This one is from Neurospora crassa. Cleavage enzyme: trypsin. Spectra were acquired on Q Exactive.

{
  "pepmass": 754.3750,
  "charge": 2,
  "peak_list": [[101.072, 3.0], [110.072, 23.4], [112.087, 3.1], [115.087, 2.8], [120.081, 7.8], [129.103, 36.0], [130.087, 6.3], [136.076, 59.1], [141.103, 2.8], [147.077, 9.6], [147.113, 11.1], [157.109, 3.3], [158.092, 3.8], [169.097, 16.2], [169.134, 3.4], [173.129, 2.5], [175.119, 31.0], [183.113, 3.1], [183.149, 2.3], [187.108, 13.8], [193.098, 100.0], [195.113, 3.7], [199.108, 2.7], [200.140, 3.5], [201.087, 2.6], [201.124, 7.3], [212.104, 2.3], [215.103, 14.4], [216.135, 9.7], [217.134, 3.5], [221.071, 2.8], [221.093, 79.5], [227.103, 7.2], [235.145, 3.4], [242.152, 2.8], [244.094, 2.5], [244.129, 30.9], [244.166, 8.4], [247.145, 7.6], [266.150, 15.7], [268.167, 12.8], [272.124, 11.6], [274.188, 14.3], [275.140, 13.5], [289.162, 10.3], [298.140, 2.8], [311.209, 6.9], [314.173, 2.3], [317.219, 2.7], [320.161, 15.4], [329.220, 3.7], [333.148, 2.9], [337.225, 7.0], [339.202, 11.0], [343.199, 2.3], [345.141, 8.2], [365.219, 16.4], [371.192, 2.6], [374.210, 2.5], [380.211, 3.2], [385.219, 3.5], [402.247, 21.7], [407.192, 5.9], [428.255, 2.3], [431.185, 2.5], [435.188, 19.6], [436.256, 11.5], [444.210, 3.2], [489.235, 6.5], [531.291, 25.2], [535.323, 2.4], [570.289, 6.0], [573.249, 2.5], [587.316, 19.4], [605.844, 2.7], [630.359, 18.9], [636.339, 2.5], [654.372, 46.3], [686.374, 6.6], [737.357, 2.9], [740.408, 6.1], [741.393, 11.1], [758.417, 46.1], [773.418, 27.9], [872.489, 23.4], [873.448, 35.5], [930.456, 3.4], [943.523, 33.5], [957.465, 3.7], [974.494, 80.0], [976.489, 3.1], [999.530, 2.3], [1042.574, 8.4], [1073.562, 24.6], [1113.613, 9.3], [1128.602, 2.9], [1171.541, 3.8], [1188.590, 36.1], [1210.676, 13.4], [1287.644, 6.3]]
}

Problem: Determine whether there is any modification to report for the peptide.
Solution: No, there is none to report.

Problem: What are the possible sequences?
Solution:
- GYVDVTDQVELNR, very high, 99%

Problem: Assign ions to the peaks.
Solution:
- y1, 175.119
- y2, 289.162
- y3, 402.247
- y4, 531.291
- y5, 630.359
- y6, 758.417
- y7, 873.448
- y8, 974.494
- y9, 1073.562
- y10, 1188.590
- b2, 221.093
- b3, 320.161
- b4, 435.188
- y1-H2O, 157.109
- y1-NH3, 158.092
- y3-NH3, 385.219
- y6-H2O, 740.408
- y6-NH3, 741.393
- y8-NH3, 957.465
- a2, 193.098
- a4, 407.192
- VT-CO internal, 173.129
- VT-H2O internal, 183.113
- VD-CO internal, 187.108
- VT internal, 201.124
- VD internal, 215.103
- DQ internal, 244.094
- VDV internal, 314.173
- TDQ internal, 345.141
- VTDQ internal, 444.210
- imm(Q), 101.072
- imm(R-NH3), 112.087
- imm(Y), 136.076

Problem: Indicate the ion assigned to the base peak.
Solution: That's a2 at m/z 193.098, in other words the first 2 residues (GY), charge 1+, minus CO.